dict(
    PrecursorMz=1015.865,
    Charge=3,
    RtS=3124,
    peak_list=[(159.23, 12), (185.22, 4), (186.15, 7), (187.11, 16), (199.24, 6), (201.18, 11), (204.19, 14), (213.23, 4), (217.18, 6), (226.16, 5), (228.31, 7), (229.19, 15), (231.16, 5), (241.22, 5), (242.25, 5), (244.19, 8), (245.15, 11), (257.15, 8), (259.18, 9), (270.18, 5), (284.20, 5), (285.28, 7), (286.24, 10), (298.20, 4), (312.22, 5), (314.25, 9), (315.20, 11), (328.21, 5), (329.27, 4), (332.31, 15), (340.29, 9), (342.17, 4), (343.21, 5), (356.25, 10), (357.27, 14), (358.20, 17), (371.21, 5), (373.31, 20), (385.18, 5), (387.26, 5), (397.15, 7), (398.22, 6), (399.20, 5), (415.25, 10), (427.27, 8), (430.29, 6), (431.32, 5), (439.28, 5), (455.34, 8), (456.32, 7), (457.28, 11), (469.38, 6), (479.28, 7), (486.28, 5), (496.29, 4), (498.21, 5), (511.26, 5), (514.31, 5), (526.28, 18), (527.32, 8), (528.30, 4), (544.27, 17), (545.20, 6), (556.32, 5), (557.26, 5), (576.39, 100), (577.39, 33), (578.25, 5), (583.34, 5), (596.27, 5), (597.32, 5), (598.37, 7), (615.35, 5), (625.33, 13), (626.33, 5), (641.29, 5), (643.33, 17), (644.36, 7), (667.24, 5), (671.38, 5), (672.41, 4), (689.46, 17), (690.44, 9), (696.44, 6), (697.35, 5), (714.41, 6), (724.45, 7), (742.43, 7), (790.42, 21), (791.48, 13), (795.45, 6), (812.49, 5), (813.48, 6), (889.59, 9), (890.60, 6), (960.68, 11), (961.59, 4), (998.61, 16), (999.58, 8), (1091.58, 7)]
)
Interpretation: SVVEEVVANAVINELSATEMAVTLPFQGK
Confidence: confident
PTMs: none
Chemical formula: C134H221N33O45S
Theoretical neutral mass: 3044.5740 Da
Matched intensity: 52%
Species: Apis mellifera
Precursor neutral mass: 3044.573 Da
Residues the ladder does not order: S1-V2, N9-A10, V11-E19, G28-K29
Assignments: a_2 = 159.23, b_2 = 187.11, y_2 = 204.19, b_3 = 286.24, y_3-H2O = 314.25, y_3-NH3 = 315.20, y_3 = 332.31, b_4 = 415.25, y_4 = 479.28, b_5-H2O = 526.28, b_5-H2O M+1 = 527.32, b_5 = 544.27, b_5 M+1 = 545.20, y_5 = 576.39, y_5 M+1 = 577.39, b_6-H2O = 625.33, b_6-H2O M+1 = 626.33, b_6 = 643.33, b_6 M+1 = 644.36, y_6 = 689.46, y_6 M+1 = 690.44, b_7-H2O = 724.45, b_7 = 742.43, y_7 = 790.42, y_7 M+1 = 791.48, b_8 = 813.48, y_8 = 889.59, y_8 M+1 = 890.60, y_9 = 960.68, y_9 M+1 = 961.59, b_10 = 998.61, b_10 M+1 = 999.58, y_10 = 1091.58

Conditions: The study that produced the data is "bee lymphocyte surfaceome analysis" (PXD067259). This one is from Apis mellifera. Digestion of the proteins employed trypsin. Instrument = Orbitrap Exploris 240; fragmentation = HCD. Low-resolution MS/MS; allow 0.5 m/z on fragment masses.